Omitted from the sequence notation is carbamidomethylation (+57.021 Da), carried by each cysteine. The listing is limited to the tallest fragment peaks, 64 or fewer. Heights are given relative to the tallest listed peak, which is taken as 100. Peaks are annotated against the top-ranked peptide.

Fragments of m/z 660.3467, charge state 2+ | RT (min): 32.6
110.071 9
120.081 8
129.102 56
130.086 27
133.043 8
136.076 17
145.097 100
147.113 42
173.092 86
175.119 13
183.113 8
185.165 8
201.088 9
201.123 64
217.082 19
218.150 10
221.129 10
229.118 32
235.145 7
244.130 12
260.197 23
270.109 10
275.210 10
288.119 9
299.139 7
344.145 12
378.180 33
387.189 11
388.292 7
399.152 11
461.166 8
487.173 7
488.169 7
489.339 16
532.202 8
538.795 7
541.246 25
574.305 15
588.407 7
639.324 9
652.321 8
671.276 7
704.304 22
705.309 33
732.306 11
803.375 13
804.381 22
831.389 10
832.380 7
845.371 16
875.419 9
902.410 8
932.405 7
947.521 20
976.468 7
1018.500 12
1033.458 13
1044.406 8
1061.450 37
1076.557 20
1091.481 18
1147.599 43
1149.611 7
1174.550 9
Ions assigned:
- 120.081: imm(F)
- 129.102: y1-H2O
- 130.086: y1-NH3
- 145.097: a2
- 147.113: y1
- 173.092: b2
- 244.130: b3
- 275.210: y2
- 388.292: y3
- 489.339: y4
- 574.305: y10 2+
- 588.407: y5
- 932.405: b9
- 947.521: y8
- 1076.557: y9
- 1147.599: y10
Best hit: TAAEN(-17.03)DFVTLKK [0.70]
Precursor neutral mass: 1318.679 Da

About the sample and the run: The sample is from Homo sapiens. The sample: material: urine; method: Orbitrap Exploris 480, FAIMS 3 compensation voltages, 180 min gradient. Proteolysis was carried out with trypsin. Which fragmentation method? HCD.